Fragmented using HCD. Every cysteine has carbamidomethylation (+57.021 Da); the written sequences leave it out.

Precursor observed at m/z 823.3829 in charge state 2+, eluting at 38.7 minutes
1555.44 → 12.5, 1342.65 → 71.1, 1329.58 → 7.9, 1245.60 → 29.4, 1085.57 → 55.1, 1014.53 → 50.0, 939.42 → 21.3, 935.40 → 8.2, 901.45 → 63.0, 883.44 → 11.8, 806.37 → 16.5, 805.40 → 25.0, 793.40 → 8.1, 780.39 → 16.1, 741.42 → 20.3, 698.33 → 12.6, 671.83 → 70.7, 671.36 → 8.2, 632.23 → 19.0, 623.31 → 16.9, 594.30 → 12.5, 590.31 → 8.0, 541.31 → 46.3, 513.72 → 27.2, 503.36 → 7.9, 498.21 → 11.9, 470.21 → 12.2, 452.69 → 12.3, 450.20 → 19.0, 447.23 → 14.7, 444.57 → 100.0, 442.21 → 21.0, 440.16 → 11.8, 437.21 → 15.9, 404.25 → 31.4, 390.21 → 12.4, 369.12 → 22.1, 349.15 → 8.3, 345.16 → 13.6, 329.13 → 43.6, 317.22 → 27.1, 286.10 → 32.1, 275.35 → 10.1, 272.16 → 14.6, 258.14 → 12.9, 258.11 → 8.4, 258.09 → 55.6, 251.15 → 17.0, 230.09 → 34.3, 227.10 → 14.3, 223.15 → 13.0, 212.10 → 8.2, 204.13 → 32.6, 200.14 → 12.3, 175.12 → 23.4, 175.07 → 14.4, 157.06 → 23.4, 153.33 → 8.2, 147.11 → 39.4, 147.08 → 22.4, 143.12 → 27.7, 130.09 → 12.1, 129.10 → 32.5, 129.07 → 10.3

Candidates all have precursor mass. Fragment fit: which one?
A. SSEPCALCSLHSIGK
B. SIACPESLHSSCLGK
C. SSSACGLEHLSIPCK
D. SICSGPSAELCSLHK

The answer is A.

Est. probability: 90%
Ion assignments:
1342.65 → y12
671.83 → y12^2+
901.45 → y8
258.09 → PC internal
1085.57 → y10
1014.53 → y9
541.31 → y5
329.13 → PCA internal
147.11 → y1
230.09 → PC-CO internal
204.13 → y2
129.10 → y1-H2O
286.10 → b3-H2O
404.25 → y4
1245.60 → y11
317.22 → y3
157.06 → b2-H2O
147.08 → a2
442.21 → PCAL internal
741.42 → y7
632.23 → b6
251.15 → LH internal
623.31 → y11^2+
175.07 → b2
227.10 → EP internal
345.16 → CAL internal
223.15 → LH-CO internal
258.14 → SIG internal
130.09 → y1-NH3
498.21 → CSLH internal
883.44 → y8-H2O